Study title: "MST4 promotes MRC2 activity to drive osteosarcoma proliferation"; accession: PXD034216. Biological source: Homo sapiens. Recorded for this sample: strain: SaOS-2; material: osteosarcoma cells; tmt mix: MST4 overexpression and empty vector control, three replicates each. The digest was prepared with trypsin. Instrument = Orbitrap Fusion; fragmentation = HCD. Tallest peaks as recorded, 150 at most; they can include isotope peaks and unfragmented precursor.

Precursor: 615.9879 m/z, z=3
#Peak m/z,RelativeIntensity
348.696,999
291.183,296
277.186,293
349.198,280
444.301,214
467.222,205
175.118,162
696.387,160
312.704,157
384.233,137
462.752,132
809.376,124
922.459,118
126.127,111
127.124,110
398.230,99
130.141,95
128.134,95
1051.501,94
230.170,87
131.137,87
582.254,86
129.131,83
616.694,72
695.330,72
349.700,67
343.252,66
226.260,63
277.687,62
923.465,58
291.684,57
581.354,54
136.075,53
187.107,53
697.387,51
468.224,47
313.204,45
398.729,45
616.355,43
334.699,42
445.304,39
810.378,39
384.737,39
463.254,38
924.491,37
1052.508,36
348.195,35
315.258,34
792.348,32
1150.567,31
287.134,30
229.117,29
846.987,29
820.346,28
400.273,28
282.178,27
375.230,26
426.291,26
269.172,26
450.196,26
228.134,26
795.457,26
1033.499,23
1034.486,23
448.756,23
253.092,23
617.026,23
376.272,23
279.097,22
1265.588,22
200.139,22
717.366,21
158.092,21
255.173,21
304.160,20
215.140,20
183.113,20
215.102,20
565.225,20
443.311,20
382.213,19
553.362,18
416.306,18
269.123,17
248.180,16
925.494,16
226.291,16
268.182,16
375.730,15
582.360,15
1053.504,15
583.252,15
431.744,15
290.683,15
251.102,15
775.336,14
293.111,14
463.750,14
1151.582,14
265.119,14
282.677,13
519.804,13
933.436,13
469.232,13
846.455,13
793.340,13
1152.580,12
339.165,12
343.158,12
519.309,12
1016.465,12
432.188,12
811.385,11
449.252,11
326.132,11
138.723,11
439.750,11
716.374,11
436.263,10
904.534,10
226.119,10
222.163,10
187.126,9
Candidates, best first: {"(+229.16)-LTHDVELNLDYER": "99%"}
Modified residues: a TMT 6/10/11-plex tag on the N-terminus
Elemental formula: C78[13C]4H129N20[15N]O27
Calculated mass: 1844.9471 Da
Mass error: -2.8 ppm
Bonds covered: 12 of 12
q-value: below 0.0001
Protein match: Transferrin receptor protein 1 (TFRC, P02786)
Position in protein: 601-613
Neutral mass: 1844.942 Da
Order not shown by the fragments: none
Peaks accounted for: y1+ (175.118); y2+ (304.160); y3+ (467.222); y4+ (582.254); y5+ (695.330); y6+ (809.376); y7+ (922.459); y8+ (1051.501); y9+ (1150.567); y10+ (1265.588); y11+++ (468.224); b1+ (343.252); b2+ (444.301); b3+ (581.354); b3++ (291.183); b4+ (696.387); b4++ (348.696); b5+ (795.457); b5++ (398.230); b6+ (924.491); b6++ (462.752); y1-NH3+ (158.092); y2-NH3+ (287.134); y3-NH3+ (450.196); y4-NH3+ (565.225); y5-H2O++ (339.165); y6-NH3+ (792.348); y8-H2O+ (1033.499); y8-NH3+ (1034.486); b2-H2O+ (426.291); b3-H2O++ (282.178); a1+ (315.258); a2+ (416.306); a3+ (553.362); int DV-CO (187.107); int LN-CO (200.139); int DV (215.102); int LN (228.134); int VE (229.117); int DY-CO (251.102); int HD (253.092); int YE-CO (265.119); int DY (279.097); int YE (293.111); int NLD (343.158); imm Y (136.075); tag ion (230.170); reporter (126.127); reporter (127.124); reporter (128.134); reporter (129.131); reporter (130.141); reporter (131.137); b3-H2O++ M+1 (282.677); b3++ M+1 (291.684); b4++ M+1 (349.198); b4++ M+2 (349.700); b5++ M+1 (398.729); b2+ M+1 (445.304); b6++ M+1 (463.254); b3+ M+1 (582.360); y4+ M+1 (583.252); b4+ M+1 (697.387); y6+ M+1 (810.378); y6+ M+2 (811.385); y7+ M+1 (923.465); b6+ M+1 (925.494); y8+ M+1 (1052.508); y8+ M+2 (1053.504)